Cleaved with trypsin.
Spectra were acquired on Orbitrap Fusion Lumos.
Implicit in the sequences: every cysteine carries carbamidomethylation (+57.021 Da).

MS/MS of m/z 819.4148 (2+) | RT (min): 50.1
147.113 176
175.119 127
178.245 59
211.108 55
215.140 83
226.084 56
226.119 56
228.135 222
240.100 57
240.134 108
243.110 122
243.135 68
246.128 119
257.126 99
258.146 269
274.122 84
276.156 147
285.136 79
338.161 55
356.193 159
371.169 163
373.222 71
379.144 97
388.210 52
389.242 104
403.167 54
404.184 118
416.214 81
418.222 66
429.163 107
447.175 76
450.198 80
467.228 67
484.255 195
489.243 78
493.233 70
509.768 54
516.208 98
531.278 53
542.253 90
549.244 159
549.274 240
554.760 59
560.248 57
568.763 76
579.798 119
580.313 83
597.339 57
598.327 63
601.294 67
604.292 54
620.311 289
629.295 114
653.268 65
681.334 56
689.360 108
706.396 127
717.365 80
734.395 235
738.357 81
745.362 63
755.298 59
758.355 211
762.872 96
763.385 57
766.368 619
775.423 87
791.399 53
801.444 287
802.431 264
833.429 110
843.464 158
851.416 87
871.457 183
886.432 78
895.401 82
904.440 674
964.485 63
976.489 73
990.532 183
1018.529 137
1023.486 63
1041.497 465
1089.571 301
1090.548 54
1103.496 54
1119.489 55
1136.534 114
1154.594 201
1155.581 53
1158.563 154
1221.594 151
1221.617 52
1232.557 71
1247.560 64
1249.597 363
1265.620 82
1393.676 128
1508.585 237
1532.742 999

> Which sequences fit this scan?
INQQLHHFACLEK
Reliability: secure, 99%
Lower-ranked matches: none

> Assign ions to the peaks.
m/z 147.113: y1
m/z 276.156: y2
m/z 389.242: y3
m/z 549.274: y4
m/z 620.311: y5
m/z 904.440: y7
m/z 1041.497: y8
m/z 1154.594: y9
m/z 762.872: y12++
m/z 228.135: b2
m/z 356.193: b3
m/z 484.255: b4
m/z 597.339: b5
m/z 734.395: b6
m/z 871.457: b7
m/z 1018.529: b8
m/z 509.768: b8++
m/z 1089.571: b9
m/z 1249.597: b10
m/z 258.146: y2-H2O
m/z 886.432: y7-H2O
m/z 1023.486: y8-H2O
m/z 1265.620: y10-NH3
m/z 1393.676: y11-NH3
m/z 211.108: b2-NH3
m/z 467.228: b4-NH3
m/z 580.313: b5-NH3
m/z 717.365: b6-NH3
m/z 1232.557: b10-NH3
m/z 843.464: a7
m/z 990.532: a8
m/z 1221.594: a10
m/z 371.169: int NQQ
m/z 379.144: int FAC
m/z 388.210: int LHH
m/z 403.167: int CLE
m/z 493.233: int HHFA
m/z 516.208: int HFAC